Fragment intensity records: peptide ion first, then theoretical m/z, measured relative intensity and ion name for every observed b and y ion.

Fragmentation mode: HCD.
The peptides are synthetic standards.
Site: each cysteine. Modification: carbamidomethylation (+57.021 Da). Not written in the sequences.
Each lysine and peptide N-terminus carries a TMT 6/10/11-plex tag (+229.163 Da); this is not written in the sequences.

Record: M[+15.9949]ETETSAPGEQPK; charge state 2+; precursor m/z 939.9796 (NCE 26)
376.276|0.050[y1] 377.206|0.100[b1] 473.328|0.950[y2] 506.248|0.120[b2] 601.387|0.290[y3]
607.296|0.080[b3] 730.430|0.030[y4] 736.339|0.150[b4] 787.451|0.040[y5] 837.386|0.110[b5]
884.504|1.000[y6] 924.418|0.150[b6] 955.541|0.180[y7] 995.455|0.580[b7] 1042.573|0.150[y8]
1143.621|0.140[y9] 1149.530|0.020[b9] 1272.663|0.070[y10] 1278.572|0.170[b10] 1373.711|0.100[y11]
1406.631|0.260[b11] 1502.754|0.050[y12]

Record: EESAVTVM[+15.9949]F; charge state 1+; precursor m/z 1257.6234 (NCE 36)
166.086|0.020[y1] 313.122|0.040[y2] 359.213|0.190[b1] 488.255|0.320[b2] 575.287|0.600[b3]
646.325|1.000[b4] 745.393|0.640[b5] 846.441|0.400[b6] 945.509|0.090[b7]

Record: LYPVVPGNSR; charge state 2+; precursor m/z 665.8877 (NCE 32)
175.119|0.120[y1] 262.151|0.030[y2] 343.254|0.710[b1] 413.233|0.010[y8(2+)] 494.764|0.020[y9(2+)]
506.318|0.650[b2] 530.268|0.230[y5] 603.370|0.030[b3] 629.337|0.060[y6] 702.439|0.210[b4]
728.405|0.050[y7] 801.507|0.370[b5] 825.458|1.000[y8] 955.581|0.020[b7] 988.521|0.580[y9]
1069.624|0.020[b8] 1156.656|0.050[b9]

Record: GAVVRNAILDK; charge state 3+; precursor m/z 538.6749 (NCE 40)
287.192|0.080[b1] 356.737|0.250[b5(2+)] 358.229|0.240[b2] 376.276|1.000[y1] 413.758|0.150[b6(2+)]
449.277|0.120[b7(2+)] 457.297|0.600[b3] 491.303|0.490[y2] 505.819|0.150[b8(2+)] 556.366|0.360[b4]
562.361|0.090[b9(2+)] 604.387|0.760[y3] 619.875|0.560[b10(2+)] 717.471|0.200[y4] 788.508|0.080[y5]
902.551|0.100[y6]

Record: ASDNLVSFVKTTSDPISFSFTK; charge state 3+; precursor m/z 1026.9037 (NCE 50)
301.207|0.320[b1] 376.276|0.270[y1] 388.239|0.140[b2] 477.323|0.170[y2] 503.266|1.000[b3]
617.309|0.900[b4] 624.392|0.090[y3] 711.424|0.080[y4] 730.393|0.440[b5] 829.462|0.200[b6]
858.492|0.040[y5] 861.496|0.040[b12(2+)] 916.494|0.160[b7] 945.524|0.040[y6] 962.525|0.010[b14(2+)]
1008.575|0.020[y14(2+)] 1063.562|0.030[b8] 1155.661|0.030[y8] 1162.631|0.030[b9]

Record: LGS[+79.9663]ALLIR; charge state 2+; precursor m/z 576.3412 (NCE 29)
175.119|1.000[y1] 288.203|0.430[y2] 343.254|0.240[b1] 400.276|0.120[b2] 401.287|0.580[y3]
514.371|0.130[y4] 585.408|0.740[y5] 751.395|0.390[b5] 752.407|0.110[y6] 864.479|0.340[b6]
977.563|0.230[b7]

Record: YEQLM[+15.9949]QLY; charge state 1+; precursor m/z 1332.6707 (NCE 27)
393.234|0.110[b1] 423.224|0.010[y3] 522.276|0.280[b2] 570.259|0.020[y4] 650.335|0.500[b3]
763.419|0.800[b4] 811.402|0.020[y6] 910.454|0.440[b5] 940.444|0.020[y7] 1038.513|0.670[b6]
1151.597|1.000[b7]

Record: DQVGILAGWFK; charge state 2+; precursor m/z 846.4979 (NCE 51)
345.197|1.000[b1] 376.276|0.140[y1] 473.256|0.630[b2] 523.344|0.080[y2] 572.324|0.210[b3]
629.346|0.500[b4] 709.423|0.010[y3] 742.430|0.100[b5] 766.445|0.010[y4] 855.514|0.030[b6]